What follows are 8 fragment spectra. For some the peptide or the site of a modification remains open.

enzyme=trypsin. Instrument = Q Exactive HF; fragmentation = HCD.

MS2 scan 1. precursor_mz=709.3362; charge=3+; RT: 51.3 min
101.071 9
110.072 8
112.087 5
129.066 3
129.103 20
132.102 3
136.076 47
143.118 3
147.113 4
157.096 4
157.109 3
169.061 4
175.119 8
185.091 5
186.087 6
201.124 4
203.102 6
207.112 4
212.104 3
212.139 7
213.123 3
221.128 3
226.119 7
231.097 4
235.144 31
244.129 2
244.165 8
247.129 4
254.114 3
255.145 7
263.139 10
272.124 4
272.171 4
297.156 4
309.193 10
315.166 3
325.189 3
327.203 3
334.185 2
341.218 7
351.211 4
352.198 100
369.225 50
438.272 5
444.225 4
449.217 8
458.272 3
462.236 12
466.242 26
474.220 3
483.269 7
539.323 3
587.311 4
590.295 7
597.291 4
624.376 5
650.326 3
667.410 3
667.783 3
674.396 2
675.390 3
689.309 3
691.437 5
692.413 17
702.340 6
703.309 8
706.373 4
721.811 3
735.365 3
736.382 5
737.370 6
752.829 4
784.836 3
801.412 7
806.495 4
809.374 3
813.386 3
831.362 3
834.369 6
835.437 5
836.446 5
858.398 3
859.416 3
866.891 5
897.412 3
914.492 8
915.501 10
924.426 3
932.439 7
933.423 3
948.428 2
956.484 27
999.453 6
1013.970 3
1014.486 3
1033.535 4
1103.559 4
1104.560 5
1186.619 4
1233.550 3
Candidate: unidentified

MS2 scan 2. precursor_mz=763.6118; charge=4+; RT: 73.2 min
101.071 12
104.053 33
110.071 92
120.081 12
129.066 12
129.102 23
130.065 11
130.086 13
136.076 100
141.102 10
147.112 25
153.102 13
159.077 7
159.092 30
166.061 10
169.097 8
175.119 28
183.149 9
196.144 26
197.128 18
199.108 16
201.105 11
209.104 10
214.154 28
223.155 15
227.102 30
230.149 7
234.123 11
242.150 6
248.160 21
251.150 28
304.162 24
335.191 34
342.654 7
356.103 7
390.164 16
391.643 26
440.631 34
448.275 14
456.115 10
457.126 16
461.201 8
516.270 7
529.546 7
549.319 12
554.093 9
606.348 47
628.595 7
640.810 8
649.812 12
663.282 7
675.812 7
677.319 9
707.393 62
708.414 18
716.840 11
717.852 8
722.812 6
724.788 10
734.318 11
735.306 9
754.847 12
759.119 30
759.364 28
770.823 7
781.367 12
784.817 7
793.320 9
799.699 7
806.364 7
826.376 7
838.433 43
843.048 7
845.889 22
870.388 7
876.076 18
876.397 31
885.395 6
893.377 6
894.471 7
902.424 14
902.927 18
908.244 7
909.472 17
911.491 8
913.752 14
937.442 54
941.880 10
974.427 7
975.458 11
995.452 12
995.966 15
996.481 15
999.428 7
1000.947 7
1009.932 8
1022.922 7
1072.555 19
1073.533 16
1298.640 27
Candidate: QIALTEQGAQWLEENREQVEMIEER and a sodium ion in place of a proton (+21.982 Da), position not fixed by the fragments
Reliability: 90%
Peak annotations: 937.442 y(23)^3, 104.053 immonium M, 159.092 immonium W, 759.119 p-H2O^4, 759.364 p-NH3^4, 175.119 y(1), 214.154 a(2), 304.162 y(2), 845.889 y(13)^2, 876.076 y(21)^3, 902.927 y(14)^2 iso1, 902.424 y(14)^2, 913.752 y(22)^3, 101.071 a(1), 995.452 y(15)^2, 781.367 y(12)^2, 716.840 y(11)^2, 677.319 y(5), 806.364 y(6), 242.150 b(2)

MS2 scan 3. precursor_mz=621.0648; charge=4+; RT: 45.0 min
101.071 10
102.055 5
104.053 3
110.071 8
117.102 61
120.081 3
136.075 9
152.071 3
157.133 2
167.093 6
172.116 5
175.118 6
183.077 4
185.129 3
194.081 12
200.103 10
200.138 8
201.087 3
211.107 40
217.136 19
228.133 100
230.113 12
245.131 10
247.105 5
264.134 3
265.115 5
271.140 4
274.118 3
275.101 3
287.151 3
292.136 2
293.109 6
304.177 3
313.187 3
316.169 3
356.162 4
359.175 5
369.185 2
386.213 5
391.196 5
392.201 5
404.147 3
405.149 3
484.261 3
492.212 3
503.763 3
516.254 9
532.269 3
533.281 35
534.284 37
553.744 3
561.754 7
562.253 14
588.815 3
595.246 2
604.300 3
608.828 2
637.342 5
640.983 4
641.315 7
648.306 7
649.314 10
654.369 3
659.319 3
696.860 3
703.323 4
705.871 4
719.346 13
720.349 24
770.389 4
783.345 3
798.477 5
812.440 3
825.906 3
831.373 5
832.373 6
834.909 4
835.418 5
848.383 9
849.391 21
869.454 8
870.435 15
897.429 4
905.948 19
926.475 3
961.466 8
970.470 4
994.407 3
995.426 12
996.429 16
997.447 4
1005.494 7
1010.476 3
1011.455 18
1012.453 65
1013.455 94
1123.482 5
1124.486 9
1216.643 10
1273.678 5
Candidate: VQMLAQAAEEHPLH(cam)GGTGIAHTR
Reliability: 40%
Competing matches: VQMLAQAAEEHPLHGGTGIAH(cam)TR, probability 15%; VQMLAQAAEEH(cam)PLHGGTGIAHTR, probability 10%
Peak annotations, assuming the first: 228.133 b(2), 211.107 b(2)-NH3, 905.948 y(17)^2, 870.435 y(16)^2, 101.071 immonium Q, 110.071 immonium H, 200.138 a(2), 869.454 y(9), 961.466 y(18)-NH3^2, 1005.494 y(19)^2, 175.118 y(1), 359.175 b(3), 835.418 b(15)^2, 637.342 y(12)^2, 1273.678 y(12), 102.055 immonium E, 897.429 y(17)-NH3^2, 271.140 internal AQA, 770.389 y(14)^2, 705.871 y(13)^2, 834.909 y(15)^2, 104.053 immonium M, 484.261 y(4), 588.815 y(11)^2, 604.300 y(17)^3, 696.860 y(13)-H2O^2, 316.169 internal MLA, 532.269 y(10)^2, 313.187 internal LAQ, 812.440 y(8), 825.906 y(15)-H2O^2, 654.369 y(6)

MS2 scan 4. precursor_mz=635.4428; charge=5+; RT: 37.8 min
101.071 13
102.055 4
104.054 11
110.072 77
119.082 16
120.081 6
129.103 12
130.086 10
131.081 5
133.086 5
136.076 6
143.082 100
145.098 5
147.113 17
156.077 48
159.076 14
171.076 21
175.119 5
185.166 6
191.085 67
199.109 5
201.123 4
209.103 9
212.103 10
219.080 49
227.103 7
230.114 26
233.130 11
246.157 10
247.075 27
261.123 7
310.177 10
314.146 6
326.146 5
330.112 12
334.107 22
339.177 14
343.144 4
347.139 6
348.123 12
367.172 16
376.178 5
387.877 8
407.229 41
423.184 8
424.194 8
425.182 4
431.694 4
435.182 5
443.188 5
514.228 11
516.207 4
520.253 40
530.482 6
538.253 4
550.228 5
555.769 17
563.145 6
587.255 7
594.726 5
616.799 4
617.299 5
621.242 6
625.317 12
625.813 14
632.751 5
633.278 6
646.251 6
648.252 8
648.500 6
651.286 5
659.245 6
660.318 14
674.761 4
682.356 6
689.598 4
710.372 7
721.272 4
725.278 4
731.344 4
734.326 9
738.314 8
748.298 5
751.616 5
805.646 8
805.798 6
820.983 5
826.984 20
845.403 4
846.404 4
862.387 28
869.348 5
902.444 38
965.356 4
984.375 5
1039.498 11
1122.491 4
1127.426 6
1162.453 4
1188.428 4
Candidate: SMDMTQPEGEHSAHEGMEGM(ox)DMSHAESAH as its M+1 isotope
Reliability: 95%
Share of listed intensity explained: 36%
Peak annotations: 110.072 immonium H, 191.085 a(2), 219.080 b(2), 156.077 y(1), 334.107 b(3), 826.984 y(23)^3, 101.071 immonium Q, 330.112 internal DMT-H2O, 348.123 internal DMT, 514.228 y(5), 104.054 immonium M, 209.103 y(2)-H2O, 738.314 y(7), 633.278 y(6)-H2O, 659.245 y(12)^2, 314.146 y(3), 443.188 y(4), 984.375 y(9), 326.146 y(6)^2, 869.348 y(8), 550.228 internal PEGEH, 435.182 y(8)^2, 751.616 y(21)^3, 651.286 y(6), 594.726 y(11)^2, 965.356 y(18)^2, 689.598 y(19)^3, 102.055 immonium E, 1188.428 y(11), 425.182 y(4)-H2O

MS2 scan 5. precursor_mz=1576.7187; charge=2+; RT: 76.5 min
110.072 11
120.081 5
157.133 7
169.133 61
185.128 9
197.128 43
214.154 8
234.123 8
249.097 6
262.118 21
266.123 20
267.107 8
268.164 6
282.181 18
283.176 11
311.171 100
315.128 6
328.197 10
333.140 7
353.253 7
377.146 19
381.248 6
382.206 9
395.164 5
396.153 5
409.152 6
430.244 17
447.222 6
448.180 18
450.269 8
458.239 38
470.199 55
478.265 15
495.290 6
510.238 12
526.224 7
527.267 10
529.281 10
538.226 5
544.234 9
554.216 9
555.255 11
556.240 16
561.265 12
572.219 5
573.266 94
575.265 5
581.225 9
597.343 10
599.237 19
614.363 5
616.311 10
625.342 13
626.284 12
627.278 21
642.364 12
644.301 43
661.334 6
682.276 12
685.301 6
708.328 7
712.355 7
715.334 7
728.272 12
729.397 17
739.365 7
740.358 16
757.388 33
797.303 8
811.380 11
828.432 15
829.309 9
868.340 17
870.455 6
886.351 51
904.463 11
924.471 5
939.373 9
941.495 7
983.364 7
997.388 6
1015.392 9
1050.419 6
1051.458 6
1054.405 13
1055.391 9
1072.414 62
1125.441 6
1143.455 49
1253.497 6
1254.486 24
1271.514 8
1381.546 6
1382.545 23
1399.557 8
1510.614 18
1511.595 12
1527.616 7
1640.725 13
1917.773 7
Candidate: LAPVNFDALFM(ox)NYLQQQAGEGTEEHQDA
Reliability: 99%
Share of listed intensity explained: 76%
Peak annotations: 311.171 internal PVN, 573.266 internal PVNFD, 1072.414 y(10), 169.133 internal PV-CO, 470.199 y(4), 886.351 y(8), 1143.455 y(11), 644.301 internal PVNFDA, 197.128 internal PV, 458.239 internal PVNF, 757.388 b(7), 1254.486 y(12)-NH3, 1382.545 y(13)-NH3, 262.118 internal NF, 266.123 internal HQ, 599.237 y(5), 377.146 internal NFD, 282.181 b(3), 1510.614 y(14)-NH3, 448.180 internal NFDA, 868.340 y(8)-H2O, 740.358 b(7)-NH3, 828.432 b(8), 478.265 b(5)-NH3, 1640.725 y(15), 625.342 b(6)-NH3, 1054.405 y(10)-H2O, 642.364 b(6), 728.272 y(6), 110.072 immonium H, 382.206 internal APVN, 581.225 y(5)-H2O, 185.128 b(2), 1015.392 y(9), 1055.391 y(10)-NH3, 1271.514 y(12), 1399.557 y(13), 267.107 internal EH, 234.123 internal NF-CO, 333.140 y(3), 157.133 a(2), 353.253 a(4), 739.365 b(7)-H2O, 941.495 b(9), 1527.616 y(14), 495.290 b(5), 268.164 internal APV, 1125.441 y(11)-H2O, 381.248 b(4), 1253.497 y(12)-H2O, 1381.546 y(13)-H2O, 315.128 y(3)-H2O, 447.222 internal FDAL, 997.388 y(9)-H2O, 249.097 internal EH-H2O, 409.152 internal FM(ox)N, 572.219 internal FM(ox)NY, 395.164 internal EHQ, 120.081 immonium F, 614.363 a(6), 924.471 b(9)-NH3

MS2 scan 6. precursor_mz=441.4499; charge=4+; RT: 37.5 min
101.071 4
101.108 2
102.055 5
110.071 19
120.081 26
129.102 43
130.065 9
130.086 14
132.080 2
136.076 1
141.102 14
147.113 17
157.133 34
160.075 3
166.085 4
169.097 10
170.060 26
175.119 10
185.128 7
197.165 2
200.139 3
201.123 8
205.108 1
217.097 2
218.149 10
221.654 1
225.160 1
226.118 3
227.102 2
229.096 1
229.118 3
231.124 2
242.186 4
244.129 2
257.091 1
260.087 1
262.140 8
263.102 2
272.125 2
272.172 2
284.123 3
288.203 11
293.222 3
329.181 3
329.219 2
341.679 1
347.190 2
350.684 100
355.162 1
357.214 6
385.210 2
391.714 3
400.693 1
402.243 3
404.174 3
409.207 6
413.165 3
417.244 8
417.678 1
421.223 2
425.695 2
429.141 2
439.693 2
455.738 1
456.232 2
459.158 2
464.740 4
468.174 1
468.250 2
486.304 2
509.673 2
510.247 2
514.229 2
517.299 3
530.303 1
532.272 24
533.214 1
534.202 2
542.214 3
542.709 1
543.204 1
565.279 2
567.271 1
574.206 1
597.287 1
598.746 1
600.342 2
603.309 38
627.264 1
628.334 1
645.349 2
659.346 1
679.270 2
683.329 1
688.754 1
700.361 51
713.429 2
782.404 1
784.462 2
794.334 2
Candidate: LKDLETQSQDGTFDK and a calcium ion in place of two protons (+37.947 Da), position not fixed by the fragments
Reliability: 40%
Peak annotations: 129.102 y(1)-H2O, 120.081 immonium F, 147.113 y(1), 130.086 y(1)-NH3, 262.140 y(2), 357.214 b(3), 409.207 y(3), 102.055 immonium E, 101.071 immonium Q, 242.186 b(2), 101.108 immonium K, 329.219 a(3), 244.129 y(2)-H2O, 510.247 y(4), 574.206 y(10)-NH3^2, 225.160 b(2)-NH3, 205.108 y(3)^2, 468.174 y(8)^2, 567.271 y(5), 627.264 b(11)^2

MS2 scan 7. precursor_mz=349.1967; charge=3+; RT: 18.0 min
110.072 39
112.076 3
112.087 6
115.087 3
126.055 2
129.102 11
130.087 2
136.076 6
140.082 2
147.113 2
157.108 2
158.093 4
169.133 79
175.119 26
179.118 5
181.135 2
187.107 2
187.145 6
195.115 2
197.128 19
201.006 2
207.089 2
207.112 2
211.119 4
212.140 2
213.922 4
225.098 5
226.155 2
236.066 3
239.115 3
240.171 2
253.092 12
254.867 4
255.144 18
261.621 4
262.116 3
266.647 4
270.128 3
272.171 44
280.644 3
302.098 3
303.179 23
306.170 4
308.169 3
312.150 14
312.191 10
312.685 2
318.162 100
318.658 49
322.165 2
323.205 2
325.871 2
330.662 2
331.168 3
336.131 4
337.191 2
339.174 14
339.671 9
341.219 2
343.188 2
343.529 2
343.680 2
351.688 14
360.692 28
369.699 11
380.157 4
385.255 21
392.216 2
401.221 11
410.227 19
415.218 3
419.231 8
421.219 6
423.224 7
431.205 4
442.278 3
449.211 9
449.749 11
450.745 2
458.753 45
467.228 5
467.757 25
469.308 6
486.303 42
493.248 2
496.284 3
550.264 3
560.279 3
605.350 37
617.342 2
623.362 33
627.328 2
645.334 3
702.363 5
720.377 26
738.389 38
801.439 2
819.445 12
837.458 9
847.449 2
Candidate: RE(me)IM(ox)TLPR
Reliability: 80%
Competing matches: R(me)EIM(ox)TLPR, probability 10%
Peak annotations, assuming the first: 272.171 y(2), 486.303 y(4), 175.119 y(1), 385.255 y(3), 255.144 y(2)-NH3, 112.087 immonium R-NH3, 158.093 y(1)-NH3, 560.279 b(4), 496.284 b(4)-CH4SO, 280.644 b(4)^2, 308.169 y(5)-H2O^2, 331.168 b(5)^2, 322.165 b(5)-H2O^2, 157.108 y(1)-H2O

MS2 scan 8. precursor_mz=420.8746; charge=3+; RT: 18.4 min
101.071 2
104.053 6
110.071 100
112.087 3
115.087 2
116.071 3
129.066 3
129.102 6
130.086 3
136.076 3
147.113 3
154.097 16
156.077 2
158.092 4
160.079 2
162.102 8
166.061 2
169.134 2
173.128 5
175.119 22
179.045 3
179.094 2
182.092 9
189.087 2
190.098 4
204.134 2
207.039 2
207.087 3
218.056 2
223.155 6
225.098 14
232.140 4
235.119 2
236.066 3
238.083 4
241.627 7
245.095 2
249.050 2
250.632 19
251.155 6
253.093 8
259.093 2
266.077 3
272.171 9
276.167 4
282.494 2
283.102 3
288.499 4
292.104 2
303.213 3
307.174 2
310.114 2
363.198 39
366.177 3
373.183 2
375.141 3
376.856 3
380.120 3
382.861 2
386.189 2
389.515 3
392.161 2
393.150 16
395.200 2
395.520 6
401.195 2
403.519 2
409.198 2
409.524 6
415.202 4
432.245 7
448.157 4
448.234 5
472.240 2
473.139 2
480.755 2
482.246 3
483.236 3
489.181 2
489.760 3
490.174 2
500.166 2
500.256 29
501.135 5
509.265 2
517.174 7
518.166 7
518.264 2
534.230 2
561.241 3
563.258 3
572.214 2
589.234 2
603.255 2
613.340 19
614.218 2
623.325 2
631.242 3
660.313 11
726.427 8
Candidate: N(-nh3)QGDHLLHSTR
Reliability: 45%
Competing matches: NQ(-nh3)GDHLLHSTR, probability 30%
Peak annotations, assuming the first: 110.071 immonium H, 363.198 y(3), 500.256 y(4), 175.119 y(1), 250.632 y(4)^2, 613.340 y(5), 225.098 internal HS, 726.427 y(6), 253.093 internal DH, 517.174 b(5)-H2O, 241.627 y(4)-H2O^2, 518.166 b(5)-NH3, 432.245 y(7)^2, 415.202 p-NH3^3, 158.092 y(1)-NH3, 276.167 y(2), 112.087 immonium R-NH3, 266.077 b(3)-NH3, 631.242 b(6)-NH3, 207.087 internal HS-H2O, 489.760 y(8)^2, 380.120 b(4)-H2O, 283.102 b(3), 482.246 y(4)-H2O, 366.177 internal DHL, 310.114 internal GDH, 259.093 b(5)-H2O^2, 307.174 y(5)^2, 518.264 y(9)^2, 189.087 internal ST, 101.071 immonium Q, 480.755 y(8)-H2O^2, 509.265 y(9)-H2O^2